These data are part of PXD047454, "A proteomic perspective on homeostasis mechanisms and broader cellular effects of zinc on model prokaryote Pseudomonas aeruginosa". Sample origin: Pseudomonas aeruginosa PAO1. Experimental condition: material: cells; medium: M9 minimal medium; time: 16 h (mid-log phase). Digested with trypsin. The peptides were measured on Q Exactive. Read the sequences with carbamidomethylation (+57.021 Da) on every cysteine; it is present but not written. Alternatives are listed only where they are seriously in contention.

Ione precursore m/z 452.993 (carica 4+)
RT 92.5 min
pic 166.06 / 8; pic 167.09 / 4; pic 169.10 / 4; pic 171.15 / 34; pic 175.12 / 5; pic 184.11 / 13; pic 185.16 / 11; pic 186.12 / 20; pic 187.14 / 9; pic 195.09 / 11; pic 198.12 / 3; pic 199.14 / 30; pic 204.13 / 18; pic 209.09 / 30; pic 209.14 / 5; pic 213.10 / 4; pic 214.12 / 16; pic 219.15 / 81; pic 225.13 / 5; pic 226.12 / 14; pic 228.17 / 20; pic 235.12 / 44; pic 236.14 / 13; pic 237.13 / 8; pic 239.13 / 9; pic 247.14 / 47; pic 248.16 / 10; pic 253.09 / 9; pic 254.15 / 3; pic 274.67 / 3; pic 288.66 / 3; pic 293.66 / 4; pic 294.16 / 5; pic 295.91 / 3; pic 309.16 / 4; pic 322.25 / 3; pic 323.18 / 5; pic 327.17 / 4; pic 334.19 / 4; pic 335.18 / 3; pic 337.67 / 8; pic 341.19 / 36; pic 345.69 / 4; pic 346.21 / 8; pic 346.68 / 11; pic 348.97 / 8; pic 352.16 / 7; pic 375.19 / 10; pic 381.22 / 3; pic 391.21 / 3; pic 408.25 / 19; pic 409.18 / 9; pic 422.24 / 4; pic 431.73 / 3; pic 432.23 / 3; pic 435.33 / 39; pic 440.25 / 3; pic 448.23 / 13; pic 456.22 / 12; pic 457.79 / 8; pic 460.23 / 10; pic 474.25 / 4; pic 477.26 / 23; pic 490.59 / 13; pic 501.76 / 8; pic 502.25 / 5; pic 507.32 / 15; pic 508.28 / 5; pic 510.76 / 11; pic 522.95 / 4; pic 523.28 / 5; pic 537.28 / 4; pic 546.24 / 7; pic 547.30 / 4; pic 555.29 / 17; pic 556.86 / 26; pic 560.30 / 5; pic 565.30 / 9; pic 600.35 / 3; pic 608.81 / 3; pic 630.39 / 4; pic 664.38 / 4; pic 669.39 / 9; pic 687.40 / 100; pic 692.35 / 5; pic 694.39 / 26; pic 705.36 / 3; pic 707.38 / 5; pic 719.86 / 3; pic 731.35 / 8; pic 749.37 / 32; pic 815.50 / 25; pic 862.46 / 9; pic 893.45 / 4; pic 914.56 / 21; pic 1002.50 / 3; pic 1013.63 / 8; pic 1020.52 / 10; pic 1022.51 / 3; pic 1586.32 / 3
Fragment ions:
- 204.13: y(2)+
- 341.19: y(3)+
- 456.22: y(4)+
- 555.29: y(5)+
- 692.35: y(6)+
- 346.68: y(6)++
- 749.37: y(7)+
- 375.19: y(7)++
- 862.46: y(8)+
- 431.73: y(8)++
- 1020.52: y(10)+
- 510.76: y(10)++
- 560.30: y(11)++
- 490.59: y(14)+++
- 522.95: y(15)+++
- 477.26: b(4)+
- 239.13: b(4)++
- 288.66: b(5)++
- 345.69: b(6)++
- 474.25: b(9)++
- 186.12: y(2)-H2O+
- 323.18: y(3)-H2O+
- 537.28: y(5)-H2O+
- 337.67: y(6)-H2O++
- 731.35: y(7)-H2O+
- 501.76: y(10)-H2O++
- 502.25: y(10)-NH3++
- 608.81: y(12)-NH3++
- 225.13: b(2)-H2O+
- 226.12: b(2)-NH3+
- 460.23: b(4)-NH3+
- 294.16: int GHV
- 334.19: int PHV
- 352.16: int HVD
- 409.18: int GHVD
- 448.23: int PHVN
- 547.30: int PHVNV
- 523.28: y(15)+++ 13C
Interpretation: NKPHVNVGTIGHVDHGK
Confidence in the match: very strong
Other candidates: none
Chemical formula: C78H125N27O23 | Calculated mass: 1807.9442 Da | Matched intensity: 31% | Cleavages seen: 13 of 16 | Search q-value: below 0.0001 | Source protein: Elongation factor Tu (tufA, P09591) | Residues: 9-25 | Species: Pseudomonas aeruginosa | Residues the ladder does not order: N1-K2, G8-T9, G16-K17